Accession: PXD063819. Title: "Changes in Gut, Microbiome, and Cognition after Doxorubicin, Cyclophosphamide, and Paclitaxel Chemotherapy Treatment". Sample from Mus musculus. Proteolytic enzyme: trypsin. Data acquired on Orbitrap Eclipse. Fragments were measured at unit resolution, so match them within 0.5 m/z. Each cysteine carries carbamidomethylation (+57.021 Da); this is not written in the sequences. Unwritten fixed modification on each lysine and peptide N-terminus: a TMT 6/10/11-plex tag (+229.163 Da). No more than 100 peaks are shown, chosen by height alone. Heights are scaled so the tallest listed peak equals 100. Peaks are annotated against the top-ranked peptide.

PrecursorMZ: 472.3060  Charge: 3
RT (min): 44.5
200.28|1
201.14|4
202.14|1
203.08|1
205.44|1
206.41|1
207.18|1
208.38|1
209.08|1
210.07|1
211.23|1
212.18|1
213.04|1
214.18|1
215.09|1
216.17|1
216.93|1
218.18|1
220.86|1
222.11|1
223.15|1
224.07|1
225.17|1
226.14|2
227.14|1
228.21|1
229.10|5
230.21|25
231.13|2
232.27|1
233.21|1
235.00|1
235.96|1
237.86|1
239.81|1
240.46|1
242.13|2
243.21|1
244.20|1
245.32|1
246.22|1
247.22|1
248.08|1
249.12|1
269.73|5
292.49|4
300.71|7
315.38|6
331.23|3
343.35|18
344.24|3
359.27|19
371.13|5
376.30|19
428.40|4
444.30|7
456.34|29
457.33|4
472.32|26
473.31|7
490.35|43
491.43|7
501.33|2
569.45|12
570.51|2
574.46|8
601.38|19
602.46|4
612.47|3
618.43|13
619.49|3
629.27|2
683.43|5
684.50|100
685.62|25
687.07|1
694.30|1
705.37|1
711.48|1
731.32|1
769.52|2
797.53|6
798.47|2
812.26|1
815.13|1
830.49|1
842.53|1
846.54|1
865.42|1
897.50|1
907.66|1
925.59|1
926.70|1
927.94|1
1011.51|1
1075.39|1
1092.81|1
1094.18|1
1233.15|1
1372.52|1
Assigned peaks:
y1	376.30
y2	490.35
y3	618.43
b1	343.35
b2	456.34
b3	569.45
b4	684.50
b5	797.53
y1-NH3	359.27
y3-NH3	601.38
a1	315.38
a2	428.40
b2 13C	457.33
y2 13C	491.43
b3 13C	570.51
y3-NH3 13C	602.46
y3 13C	619.49
b4 13C	685.62
b5 13C	798.47
Proposed sequence: LILDIQNK
Posterior probability: 0.99
Modifications: only the fixed ones
Share of listed intensity explained: 68%
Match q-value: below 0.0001
Species: Mus musculus
Stretches of unproven order: none